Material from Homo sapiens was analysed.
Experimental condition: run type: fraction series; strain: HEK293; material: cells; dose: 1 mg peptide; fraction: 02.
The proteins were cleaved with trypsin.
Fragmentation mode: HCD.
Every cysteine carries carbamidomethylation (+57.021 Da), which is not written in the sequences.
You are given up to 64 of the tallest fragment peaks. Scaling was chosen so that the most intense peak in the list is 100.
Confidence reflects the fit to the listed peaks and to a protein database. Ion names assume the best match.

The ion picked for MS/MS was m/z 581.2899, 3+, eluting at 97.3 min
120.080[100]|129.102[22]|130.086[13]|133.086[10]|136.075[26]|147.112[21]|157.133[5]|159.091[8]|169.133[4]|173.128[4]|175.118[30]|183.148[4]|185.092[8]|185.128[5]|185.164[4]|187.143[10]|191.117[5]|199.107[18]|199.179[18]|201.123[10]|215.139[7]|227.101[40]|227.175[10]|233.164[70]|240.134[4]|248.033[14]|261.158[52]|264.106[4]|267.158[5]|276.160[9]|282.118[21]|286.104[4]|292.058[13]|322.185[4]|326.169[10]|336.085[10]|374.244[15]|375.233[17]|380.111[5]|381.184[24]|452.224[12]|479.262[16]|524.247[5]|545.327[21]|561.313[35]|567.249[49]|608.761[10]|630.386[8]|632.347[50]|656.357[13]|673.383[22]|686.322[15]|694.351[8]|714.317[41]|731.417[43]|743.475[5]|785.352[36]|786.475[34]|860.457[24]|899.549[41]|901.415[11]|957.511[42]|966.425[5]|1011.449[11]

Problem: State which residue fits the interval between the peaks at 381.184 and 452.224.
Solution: The step is 71.040; alanine (A) has residue mass 71.037 and matches it.

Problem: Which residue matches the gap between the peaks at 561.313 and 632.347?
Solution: Difference 71.034, in line with alanine (A) (residue mass 71.037).

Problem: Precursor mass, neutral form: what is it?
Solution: From (m/z − 1.00728) × 3 we get 1740.848 Da.

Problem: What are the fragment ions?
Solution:
120.080  immonium F
632.347  y5+
567.249  b5+
731.417  y6+
957.511  y8+
714.317  b6+
227.101  internal-PE
785.352  b7+
561.313  y4+
175.118  y1+
381.184  b3+
860.457  y7+
282.118  b2+
199.107  internal-PE-CO
375.233  y3+
479.262  y8++
686.322  a6+
452.224  b4+
1011.449  b9+
201.123  internal-VT
326.169  internal-PEV
159.091  immonium W
173.128  internal-VT-CO
264.106  b2-H2O+

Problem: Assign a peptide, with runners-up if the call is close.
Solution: (+43.01)-THVADFAPEVAWVTR
Estimated confidence: 99%
Runners-up: n/a

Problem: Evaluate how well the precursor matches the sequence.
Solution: Taking 581.2934 as the calculated m/z, the error equals -6.0 ppm.

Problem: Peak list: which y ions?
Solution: y1, y3, y4, y5, y6, y7 and y8.